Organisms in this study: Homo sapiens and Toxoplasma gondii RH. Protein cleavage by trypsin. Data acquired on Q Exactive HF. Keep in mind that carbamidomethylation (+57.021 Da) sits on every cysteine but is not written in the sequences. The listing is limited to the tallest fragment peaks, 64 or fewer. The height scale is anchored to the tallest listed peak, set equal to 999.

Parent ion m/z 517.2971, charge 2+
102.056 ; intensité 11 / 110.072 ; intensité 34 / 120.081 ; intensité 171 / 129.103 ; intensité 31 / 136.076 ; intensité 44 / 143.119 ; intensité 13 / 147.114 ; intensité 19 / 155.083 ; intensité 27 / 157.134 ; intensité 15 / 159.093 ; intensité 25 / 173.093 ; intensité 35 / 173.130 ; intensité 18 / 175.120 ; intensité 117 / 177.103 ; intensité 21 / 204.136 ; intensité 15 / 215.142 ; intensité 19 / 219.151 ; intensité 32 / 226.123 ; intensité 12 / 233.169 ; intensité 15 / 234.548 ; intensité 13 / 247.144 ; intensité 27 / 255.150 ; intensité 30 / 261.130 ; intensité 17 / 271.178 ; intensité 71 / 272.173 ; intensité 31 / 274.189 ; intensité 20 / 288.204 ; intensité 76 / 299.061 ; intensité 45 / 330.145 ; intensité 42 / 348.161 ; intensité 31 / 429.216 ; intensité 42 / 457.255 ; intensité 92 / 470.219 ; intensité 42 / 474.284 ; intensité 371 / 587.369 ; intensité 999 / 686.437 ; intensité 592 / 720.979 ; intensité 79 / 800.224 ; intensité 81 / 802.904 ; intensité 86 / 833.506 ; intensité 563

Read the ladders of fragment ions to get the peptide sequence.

The precursor ion (m/z 517.2971, charge 2+) has a neutral mass of 1032.580 Da.

The y ions, taken from the C-terminus, build up from water plus a proton (19.018):
y1 175.120: +156.102 = R
y2 288.204: +113.084 = L/I
y3 474.284: +186.080 = W
y4 587.369: +113.085 = L/I
y5 686.437: +99.068 = V
y6 833.506: +147.069 = F
Last y ion to whole peptide (MH+): 200.08 = a gap consistent with A + E

Reading, N- to C-terminus: (200.08 Da)FVLWLR (unresolved stretches are given as masses). Each L may be isoleucine.

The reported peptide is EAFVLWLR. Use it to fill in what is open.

EA accounts for the 200.08 gap (calc. 200.080).
Total: 1032.576 Da calculated, 1032.580 Da from the precursor.

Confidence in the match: 98%
Interpreted peaks: {"y1": 175.120, "y2": 288.204, "y3": 474.284, "y4": 587.369, "y5": 686.437, "y6": 833.506, "y2-NH3": 271.178, "y3-NH3": 457.255, "b3-H2O": 330.145, "b4-H2O": 429.216, "a1": 102.056, "a2": 173.093, "int(FV-CO)": 219.151, "int(FV)": 247.144, "F immonium": 120.081, "W immonium": 159.093}